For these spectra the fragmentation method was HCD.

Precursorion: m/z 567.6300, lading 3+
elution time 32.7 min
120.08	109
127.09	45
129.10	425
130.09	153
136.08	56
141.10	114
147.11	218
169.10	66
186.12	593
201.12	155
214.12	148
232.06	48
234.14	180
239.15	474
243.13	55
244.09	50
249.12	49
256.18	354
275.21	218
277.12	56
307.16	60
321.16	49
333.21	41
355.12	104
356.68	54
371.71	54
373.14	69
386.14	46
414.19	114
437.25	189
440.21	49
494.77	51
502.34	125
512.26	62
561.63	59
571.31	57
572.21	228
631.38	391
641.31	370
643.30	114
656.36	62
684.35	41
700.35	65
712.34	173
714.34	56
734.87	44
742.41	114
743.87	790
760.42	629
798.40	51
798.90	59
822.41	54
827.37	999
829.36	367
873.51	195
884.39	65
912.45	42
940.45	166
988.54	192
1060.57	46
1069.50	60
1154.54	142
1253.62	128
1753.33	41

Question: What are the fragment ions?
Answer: 147.11 -> y1, 275.21 -> y2, 502.34 -> y4, 631.38 -> y5, 760.42 -> y6, 873.51 -> y7, 437.25 -> y7²⁺, 988.54 -> y8, 494.77 -> y8²⁺, 256.18 -> b2, 129.10 -> y1-H2O, 130.09 -> y1-NH3, 742.41 -> y6-H2O, 371.71 -> y6-H2O²⁺, 714.34 -> y12-H2O²⁺, 239.15 -> b2-NH3, 120.08 -> b2-NH3²⁺, 561.63 -> parent-H2O³⁺, 355.12 -> internal EEN-H2O, 373.14 -> internal EEN, 414.19 -> internal RPC[Carbamidomethyl]

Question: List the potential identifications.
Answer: VRPC[Carbamidomethyl]EADLEENIKK 90%

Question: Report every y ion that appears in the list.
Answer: y1, y2, y4, y5, y6, y7 and y8.